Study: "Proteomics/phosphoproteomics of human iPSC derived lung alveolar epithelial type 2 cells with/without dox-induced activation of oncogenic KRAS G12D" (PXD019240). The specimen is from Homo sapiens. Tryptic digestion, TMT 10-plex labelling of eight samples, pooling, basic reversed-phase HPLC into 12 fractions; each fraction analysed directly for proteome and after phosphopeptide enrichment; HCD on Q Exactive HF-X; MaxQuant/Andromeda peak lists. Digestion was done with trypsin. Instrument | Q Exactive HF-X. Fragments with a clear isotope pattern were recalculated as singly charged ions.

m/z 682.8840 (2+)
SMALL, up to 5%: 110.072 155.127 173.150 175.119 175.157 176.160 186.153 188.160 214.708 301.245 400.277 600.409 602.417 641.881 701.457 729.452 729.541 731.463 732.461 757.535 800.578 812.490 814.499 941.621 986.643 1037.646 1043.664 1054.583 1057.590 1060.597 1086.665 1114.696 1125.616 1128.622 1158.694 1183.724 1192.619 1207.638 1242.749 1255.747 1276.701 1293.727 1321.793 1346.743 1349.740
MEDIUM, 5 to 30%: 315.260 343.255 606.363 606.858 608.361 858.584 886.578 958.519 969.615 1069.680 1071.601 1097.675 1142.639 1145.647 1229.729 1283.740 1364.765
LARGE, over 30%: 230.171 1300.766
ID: (tmt)-IGK(tmt)EM(ox)QNA (90%)
Mods: a TMT 6/10/11-plex tag on the N-terminus, a TMT 6/10/11-plex tag on K3 and oxidation on M5
Elemental formula: C52[13C]8H103N13[15N]2O18S
Calculated mass: 1363.7535 Da
Precursor mass error: -0.1 ppm
Matched intensity: 27%
Bond coverage: 4 of 7
Fragment annotation: 343.255 b1 | 400.277 b2 | 757.535 b3 | 886.578 b4 | 958.519 y7-CH4SO | 969.615 b5-CH4SO | 1097.675 b6-CH4SO | 315.260 a1 | 729.541 a3 | 858.584 a4 | 1364.765 precursor | 230.171 intact tag